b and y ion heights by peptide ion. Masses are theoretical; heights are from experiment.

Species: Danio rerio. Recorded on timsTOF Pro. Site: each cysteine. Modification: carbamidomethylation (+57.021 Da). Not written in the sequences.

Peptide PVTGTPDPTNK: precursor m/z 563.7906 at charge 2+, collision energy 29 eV
[456.245, 100] [b5]
[362.203, 90] [y3]
[930.453, 90] [y9]
[668.325, 73] [b7]
[772.384, 73] [y7]
[298.176, 72] [b3]
[459.256, 64] [y4]
[671.336, 59] [y6]
[574.283, 52] [y5]
[829.405, 46] [y8]
[553.298, 42] [b6]
[866.425, 39] [b9]
[261.156, 28] [y2]
[355.198, 27] [b4]
[980.468, 27] [b10]
[1029.521, 23] [y10]

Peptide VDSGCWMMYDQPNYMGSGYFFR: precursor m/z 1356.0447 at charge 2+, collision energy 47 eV
[833.394, 100] [y7]
[519.187, 72] [b5]
[322.187, 61] [y2]
[689.341, 61] [y5]
[1466.652, 49] [y12]
[836.307, 47] [b7]
[632.319, 46] [y4]
[469.256, 45] [y3]
[776.373, 42] [y6]
[967.347, 37] [b8]
[359.156, 36] [b4]
[1373.496, 29] [b11]
[964.435, 27] [y8]
[1130.410, 25] [b9]
[1127.498, 23] [y9]
[1338.594, 23] [y11]
[1241.541, 13] [y10]
[705.266, 12] [b6]
[1245.437, 12] [b10]

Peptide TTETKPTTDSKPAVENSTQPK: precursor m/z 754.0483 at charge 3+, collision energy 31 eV
[644.325, 100] [b12^2+]
[850.921, 58] [b16^2+]
[595.799, 57] [b11^2+]
[372.224, 56] [y3]
[535.777, 56] [y10^2+]
[561.288, 55] [b5]
[850.429, 54] [y16^2+]
[674.347, 52] [y6]
[433.193, 47] [b4]
[759.388, 43] [b7]
[244.166, 41] [y2]
[1457.748, 41] [b14]
[803.389, 40] [y7]
[679.844, 33] [b13^2+]
[914.476, 33] [y17^2+]
[1029.521, 33] [y19^2+]
[1057.516, 33] [b20^2+]
[531.751, 32] [b10^2+]
[1008.990, 31] [b19^2+]
[1070.548, 31] [y10]
[902.458, 24] [y8]
[643.341, 23] [y12^2+]
[965.000, 23] [y18^2+]
[1062.495, 22] [b10]
[658.341, 20] [b6]
[700.854, 20] [y13^2+]
[1190.590, 20] [b11]
[793.899, 19] [b15^2+]
[973.495, 18] [y9]
[975.463, 10] [b9]
[560.304, 9] [y5]
[801.902, 9] [y15^2+]
[860.436, 8] [b8]

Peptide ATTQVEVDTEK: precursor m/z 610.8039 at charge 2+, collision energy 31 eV
[819.409, 100] [y7]
[276.155, 67] [y2]
[720.341, 62] [y6]
[591.298, 60] [y5]
[377.203, 59] [y3]
[492.230, 54] [y4]
[1048.516, 35] [y9]
[402.198, 31] [b4]
[947.468, 29] [y8]

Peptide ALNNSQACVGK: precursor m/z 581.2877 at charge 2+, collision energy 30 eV
[534.270, 100] [y5]
[662.329, 52] [y6]
[749.361, 50] [y7]
[204.134, 49] [y2]
[863.404, 42] [y8]
[977.447, 37] [y9]
[463.233, 37] [y4]
[413.214, 34] [b4]
[500.246, 29] [b5]
[628.305, 24] [b6]
[859.373, 21] [b8]
[699.342, 18] [b7]
[303.203, 17] [y3]
[299.171, 12] [b3]
[958.441, 10] [b9]
[1090.531, 7] [y10]